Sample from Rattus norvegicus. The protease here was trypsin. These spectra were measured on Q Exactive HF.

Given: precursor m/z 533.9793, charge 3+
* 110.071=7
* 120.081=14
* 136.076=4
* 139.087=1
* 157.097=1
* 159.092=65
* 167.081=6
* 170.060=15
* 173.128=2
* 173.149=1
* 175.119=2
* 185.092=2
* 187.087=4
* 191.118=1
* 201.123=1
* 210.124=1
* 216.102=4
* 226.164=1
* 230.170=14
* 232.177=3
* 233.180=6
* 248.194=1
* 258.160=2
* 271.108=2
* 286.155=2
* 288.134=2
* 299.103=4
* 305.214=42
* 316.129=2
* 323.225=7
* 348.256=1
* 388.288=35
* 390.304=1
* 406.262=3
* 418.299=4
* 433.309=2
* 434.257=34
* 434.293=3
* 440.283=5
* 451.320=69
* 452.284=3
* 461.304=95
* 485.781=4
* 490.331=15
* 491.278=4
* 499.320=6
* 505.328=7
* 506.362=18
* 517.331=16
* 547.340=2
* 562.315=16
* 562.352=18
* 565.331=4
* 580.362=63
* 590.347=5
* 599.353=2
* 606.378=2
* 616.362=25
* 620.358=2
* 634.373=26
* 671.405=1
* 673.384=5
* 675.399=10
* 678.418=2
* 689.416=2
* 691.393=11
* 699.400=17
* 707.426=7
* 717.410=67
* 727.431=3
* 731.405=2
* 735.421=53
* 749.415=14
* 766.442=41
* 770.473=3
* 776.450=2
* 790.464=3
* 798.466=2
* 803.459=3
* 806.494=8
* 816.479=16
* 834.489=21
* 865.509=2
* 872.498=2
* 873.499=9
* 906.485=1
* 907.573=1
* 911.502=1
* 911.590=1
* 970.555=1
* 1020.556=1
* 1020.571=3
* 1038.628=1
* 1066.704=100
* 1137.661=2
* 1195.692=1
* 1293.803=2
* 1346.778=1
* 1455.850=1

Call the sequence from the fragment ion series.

The neutral mass of the precursor (m/z 533.9793, 3+) is 1598.916 Da.

y series from the C-terminal end, starting value H2O + H+ (19.018):
y1 451.320: +432.302 = K(+304.21)
y2 580.362: +129.042 = E
y3 766.442: +186.080 = W
y4 865.509: +99.067 = V
Beyond the last y ion, up to the whole peptide (MH+): 734.41 = an open gap

b-ion series, N-terminus onward, starting at 1.007 (a proton):
b1 434.257: +433.250 = E with the terminal +304.21
b3 634.373: +200.116 = maybe L/I + S, or T + V; order not shown
b4 735.421: +101.048 = T
b5 834.489: +99.068 = V
b6 1020.571: +186.082 = W
Last b ion to MH+ minus water: 561.34 = maybe E + K(+304.21); order not shown

The steps fix (tmtpro)-E{200.116}TVWEK(tmtpro), where a mass stands for residues that they leave open.

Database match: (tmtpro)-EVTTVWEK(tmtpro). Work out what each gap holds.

200.116 = VT (calculated 200.116)
Its calculated mass is 1598.917 Da, and the precursor gives 1598.916.

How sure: 0.99
What each peak is:
immonium W 159.092
internal VT-CO 173.128
internal VT 201.123
y1++ 226.164
internal VW-CO 258.160
internal VW 286.155
internal WE-CO 288.134
tag ion 305.214
internal WE 316.129
a1 406.262
y1-H2O 433.309
b1 434.257
y1-NH3 434.293
y1 451.320
a2 505.328
y2-H2O 562.352
y2 580.362
a3 606.378
b3-H2O 616.362
b3 634.373
a4 707.426
b4-H2O 717.410
b4 735.421
y3-NH3 749.415
y3 766.442
a5 806.494
b5-H2O 816.479
b5 834.489
y4 865.509
b6 1020.571